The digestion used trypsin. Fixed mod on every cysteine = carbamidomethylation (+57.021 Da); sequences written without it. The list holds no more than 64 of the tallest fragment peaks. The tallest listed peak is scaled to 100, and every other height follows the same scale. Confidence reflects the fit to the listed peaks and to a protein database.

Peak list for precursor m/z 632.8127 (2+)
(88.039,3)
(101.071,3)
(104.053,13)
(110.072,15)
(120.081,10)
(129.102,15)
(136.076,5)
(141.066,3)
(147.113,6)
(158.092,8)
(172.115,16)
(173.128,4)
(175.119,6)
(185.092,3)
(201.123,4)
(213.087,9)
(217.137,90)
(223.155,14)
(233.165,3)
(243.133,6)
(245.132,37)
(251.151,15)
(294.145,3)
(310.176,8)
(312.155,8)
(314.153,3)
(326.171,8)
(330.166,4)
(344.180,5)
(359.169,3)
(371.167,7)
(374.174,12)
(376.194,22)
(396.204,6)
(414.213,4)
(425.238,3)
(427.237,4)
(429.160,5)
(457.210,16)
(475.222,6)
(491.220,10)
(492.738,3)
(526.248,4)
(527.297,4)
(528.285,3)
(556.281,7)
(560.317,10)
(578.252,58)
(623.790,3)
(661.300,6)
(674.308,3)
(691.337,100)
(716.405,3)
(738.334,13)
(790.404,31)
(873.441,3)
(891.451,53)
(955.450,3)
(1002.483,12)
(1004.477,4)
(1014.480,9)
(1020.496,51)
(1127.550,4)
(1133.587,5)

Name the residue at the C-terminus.
Residue: arginine (R).

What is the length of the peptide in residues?
Residue count: 11.

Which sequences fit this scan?
MLETVISDNSR, probability 99%

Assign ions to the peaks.
88.04 → imm(D)
104.05 → imm(M)
158.09 → y1-17
173.13 → int TV-28
175.12 → y1
201.12 → int TV
217.14 → a2
243.13 → int LE
245.13 → b2
312.16 → int ETV-18
326.17 → int LET-18
330.17 → int ETV
344.18 → int LET
359.17 → y3-17
374.17 → b3
376.19 → y3
457.21 → b4-18
475.22 → b4
491.22 → y4
556.28 → b5-18
578.25 → y5
674.31 → y6-17
691.34 → y6
790.40 → y7
873.44 → y8-18
891.45 → y8
1002.48 → y9-18
1020.50 → y9
1133.59 → y10
Another precursor seems to contribute: HLYLPDTDYK (2+, m/z 632.81): y1 147.11, b2 251.15, y2 310.18, b3 414.21, y4 526.25, b4 527.30, y6 738.33, b8 955.45, y8 1014.48